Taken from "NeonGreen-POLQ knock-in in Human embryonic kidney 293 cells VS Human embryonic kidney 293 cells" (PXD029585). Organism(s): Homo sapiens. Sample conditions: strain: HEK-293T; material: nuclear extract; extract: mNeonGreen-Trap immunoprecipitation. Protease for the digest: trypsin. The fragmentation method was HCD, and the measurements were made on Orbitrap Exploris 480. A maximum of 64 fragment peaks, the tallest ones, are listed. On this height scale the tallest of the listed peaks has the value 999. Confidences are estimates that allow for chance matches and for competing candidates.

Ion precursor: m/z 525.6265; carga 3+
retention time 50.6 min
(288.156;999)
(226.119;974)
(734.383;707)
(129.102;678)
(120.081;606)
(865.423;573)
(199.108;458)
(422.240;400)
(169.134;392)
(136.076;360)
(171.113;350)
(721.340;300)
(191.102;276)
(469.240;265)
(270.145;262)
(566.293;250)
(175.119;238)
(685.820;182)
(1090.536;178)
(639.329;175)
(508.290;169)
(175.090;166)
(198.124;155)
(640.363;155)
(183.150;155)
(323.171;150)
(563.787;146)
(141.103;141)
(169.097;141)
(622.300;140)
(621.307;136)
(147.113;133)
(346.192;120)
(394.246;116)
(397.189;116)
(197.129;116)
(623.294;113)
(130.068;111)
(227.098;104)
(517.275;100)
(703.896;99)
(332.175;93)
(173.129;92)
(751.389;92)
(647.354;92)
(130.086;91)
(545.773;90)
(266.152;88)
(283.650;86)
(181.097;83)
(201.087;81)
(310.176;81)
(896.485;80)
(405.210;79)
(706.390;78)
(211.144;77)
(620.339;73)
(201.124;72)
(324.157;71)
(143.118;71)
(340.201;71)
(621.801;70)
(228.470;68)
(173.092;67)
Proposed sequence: APLLFHQQPLEGPK
Posterior probability: 90%
PTMs: none
Calculated monoisotopic mass: 1573.8617 Da
Share of listed intensity explained: 18%
Backbone bonds with an ion: 6 of 13
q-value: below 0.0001
Source protein: RAD9, HUS1, RAD1-interacting nuclear orphan protein 1 (RHNO1, Q9BSD3)
Position in protein: 14-27
Protein's organism: Homo sapiens
Fragment matches: 120.081 -> imm. F, 129.102 -> y1-H2O, 130.086 -> y1-NH3, 141.103 -> a2, 147.113 -> y1, 169.097 -> b2, 340.201 -> b6 2+, 517.275 -> y9 2+, 640.363 -> y6, 647.354 -> y11 2+, 703.896 -> y12 2+, 896.485 -> y8